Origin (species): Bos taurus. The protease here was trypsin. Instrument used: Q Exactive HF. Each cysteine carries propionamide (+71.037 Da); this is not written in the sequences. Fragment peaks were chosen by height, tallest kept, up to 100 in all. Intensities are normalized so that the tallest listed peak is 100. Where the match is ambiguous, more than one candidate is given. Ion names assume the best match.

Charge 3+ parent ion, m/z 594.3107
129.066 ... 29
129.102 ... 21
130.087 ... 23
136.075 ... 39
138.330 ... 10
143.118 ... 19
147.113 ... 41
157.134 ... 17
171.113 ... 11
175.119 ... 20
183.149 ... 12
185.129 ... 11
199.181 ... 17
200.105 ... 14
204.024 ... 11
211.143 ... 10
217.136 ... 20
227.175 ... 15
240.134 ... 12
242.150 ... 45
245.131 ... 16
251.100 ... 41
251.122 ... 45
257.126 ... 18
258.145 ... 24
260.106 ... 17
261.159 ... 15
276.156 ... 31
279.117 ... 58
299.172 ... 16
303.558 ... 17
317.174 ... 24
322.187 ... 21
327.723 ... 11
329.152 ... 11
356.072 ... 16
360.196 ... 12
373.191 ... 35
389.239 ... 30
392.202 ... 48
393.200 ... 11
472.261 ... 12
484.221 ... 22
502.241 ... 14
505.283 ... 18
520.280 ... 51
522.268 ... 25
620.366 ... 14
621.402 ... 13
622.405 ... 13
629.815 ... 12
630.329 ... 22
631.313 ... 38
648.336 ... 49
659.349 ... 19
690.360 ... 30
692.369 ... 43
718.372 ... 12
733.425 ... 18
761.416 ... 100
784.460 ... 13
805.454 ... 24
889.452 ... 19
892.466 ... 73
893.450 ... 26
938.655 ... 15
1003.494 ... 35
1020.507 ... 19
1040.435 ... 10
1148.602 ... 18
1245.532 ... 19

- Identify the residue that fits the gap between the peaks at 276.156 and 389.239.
  Subtraction gives 113.083, which matches the residue mass of leucine or isoleucine (L/I) (113.084).

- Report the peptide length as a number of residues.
  It has 15 residues.

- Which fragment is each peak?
  147.113 (y1+ +K); 276.156 (y2+ +E); 389.239 (y3+ +L); 520.280 (y4+ +M); 648.336 (y5+ +Q); 892.466 (y7+ +ML); 1148.602 (y10+ +GAQ); 279.117 (b2+ +MF); 392.202 (b3+ +L); 505.283 (b4+ +L); 690.360 (b6+ +QG); 761.416 (b7+ +A); 889.452 (b8+ +Q); 1020.507 (b9+ +M); 129.102 (y1-H2O+); 130.087 (y1-NH3+); 258.145 (y2-H2O+); 630.329 (y5-H2O+); 631.313 (y5-NH3+); 1003.494 (y8-NH3+); 502.241 (y8-NH3++); 629.815 (y11-H2O++); 251.122 (a2+); 129.066 (int. GA); 199.181 (int. LL-CO); 200.105 (int. AQ); 217.136 (int. ML-CO); 227.175 (int. LL); 242.150 (int. LQ); 245.131 (int. ML); 257.126 (int. QGA); 260.106 (int. QM); 261.159 (int. FL); 299.172 (int. LQG); 373.191 (int. QML)

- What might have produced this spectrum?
  MFLLQGAQMLQMLEK (very high)

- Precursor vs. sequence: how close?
  Taking 594.3101 as the calculated m/z, the error equals +1.0 ppm.